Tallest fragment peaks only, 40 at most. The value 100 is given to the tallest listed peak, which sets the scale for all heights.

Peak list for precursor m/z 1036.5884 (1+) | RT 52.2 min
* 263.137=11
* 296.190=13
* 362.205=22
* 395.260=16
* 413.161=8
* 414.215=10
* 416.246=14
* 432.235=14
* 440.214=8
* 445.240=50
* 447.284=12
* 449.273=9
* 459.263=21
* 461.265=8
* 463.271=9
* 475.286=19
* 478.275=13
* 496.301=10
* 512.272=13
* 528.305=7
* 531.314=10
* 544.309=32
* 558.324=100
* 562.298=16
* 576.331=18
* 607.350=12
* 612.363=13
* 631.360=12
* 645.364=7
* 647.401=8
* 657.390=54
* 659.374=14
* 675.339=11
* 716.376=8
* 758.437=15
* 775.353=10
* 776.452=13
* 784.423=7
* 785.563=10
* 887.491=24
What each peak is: 461.265 [y4], 562.298 [y5 +T], 263.137 [b2 +VY], 362.205 [b3 +V], 475.286 [b4 +L], 576.331 [b5 +T], 776.452 [b7 +VT], 558.324 [b5-H2O], 657.390 [b6-H2O], 758.437 [b7-H2O], 887.491 [b8-H2O]
Sequence: VYVLTVTEI (45%) or VYVLTVTEL (45%)
The I/L forms fit the peaks equally well.
Observed mass: 1035.581 Da

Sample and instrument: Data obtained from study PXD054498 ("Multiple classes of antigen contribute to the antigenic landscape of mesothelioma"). The biological source of the sample is Homo sapiens. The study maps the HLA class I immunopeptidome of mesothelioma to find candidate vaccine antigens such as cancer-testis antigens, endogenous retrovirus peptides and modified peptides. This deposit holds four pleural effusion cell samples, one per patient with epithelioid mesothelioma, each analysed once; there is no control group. Conditions of this sample: material: pleural effusion cells; clinical group: epithelioid malignant pleural mesothelioma; extract: HLA class I peptides (W6/32 immunoprecipitation). Digestion: none; peptides measured without protease treatment. The experiment used Bruker Daltonics timsTOF series as its mass spectrometer.